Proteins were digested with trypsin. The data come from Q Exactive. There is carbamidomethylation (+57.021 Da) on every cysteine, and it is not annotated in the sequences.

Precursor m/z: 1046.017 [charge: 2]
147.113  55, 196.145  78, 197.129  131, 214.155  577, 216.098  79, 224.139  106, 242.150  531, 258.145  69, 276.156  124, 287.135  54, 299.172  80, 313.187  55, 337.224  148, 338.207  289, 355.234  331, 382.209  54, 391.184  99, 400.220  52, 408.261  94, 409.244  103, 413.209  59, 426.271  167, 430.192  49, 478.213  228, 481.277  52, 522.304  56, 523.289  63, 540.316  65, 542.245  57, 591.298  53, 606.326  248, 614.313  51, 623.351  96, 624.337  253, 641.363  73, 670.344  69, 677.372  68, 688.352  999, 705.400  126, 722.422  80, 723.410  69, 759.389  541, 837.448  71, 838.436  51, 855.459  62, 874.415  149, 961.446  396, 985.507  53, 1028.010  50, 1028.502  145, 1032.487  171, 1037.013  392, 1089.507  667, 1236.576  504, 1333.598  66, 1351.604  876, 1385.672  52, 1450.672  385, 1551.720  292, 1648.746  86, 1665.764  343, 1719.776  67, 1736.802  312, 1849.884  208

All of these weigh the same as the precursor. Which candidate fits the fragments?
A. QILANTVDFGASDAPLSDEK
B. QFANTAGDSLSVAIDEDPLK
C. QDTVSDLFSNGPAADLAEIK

A, namely QILANTVDFGASDAPLSDEK. The counts of b and y ions that match are 24 for A, 1 for B and 2 for C.

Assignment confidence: very high, 99%
Fragment matches: 147.113: y1, 214.155: a2, 216.098: internal-NT, 224.139: b2-H2O, 242.150: b2, 258.145: y2-H2O, 276.156: y2, 287.135: internal-ANT, 299.172: internal-LAN, 337.224: b3-H2O, 338.207: b3-NH3, 355.234: b3, 391.184: y3, 400.220: internal-LANT, 408.261: b4-H2O, 409.244: b4-NH3, 413.209: internal-PLSD, 426.271: b4, 430.192: internal-NTVD, 478.213: y4, 522.304: b5-H2O, 523.289: b5-NH3, 540.316: b5, 542.245: internal-PLSDE, 591.298: y5, 623.351: b6-H2O, 624.337: b6-NH3, 641.363: b6, 670.344: y6-H2O, 688.352: y6, 722.422: b7-H2O, 723.410: b7-NH3, 759.389: y7, 837.448: b8-H2O, 838.436: b8-NH3, 855.459: b8, 874.415: y8, 961.446: y9, 985.507: b9-NH3, 1032.487: y10, 1037.013: precursor-H2O++, 1089.507: y11, 1236.576: y12, 1333.598: y13-H2O, 1351.604: y13, 1385.672: b14-H2O, 1450.672: y14, 1551.720: y15, 1648.746: y16-NH3, 1665.764: y16, 1719.776: y17-NH3, 1736.802: y17, 1849.884: y18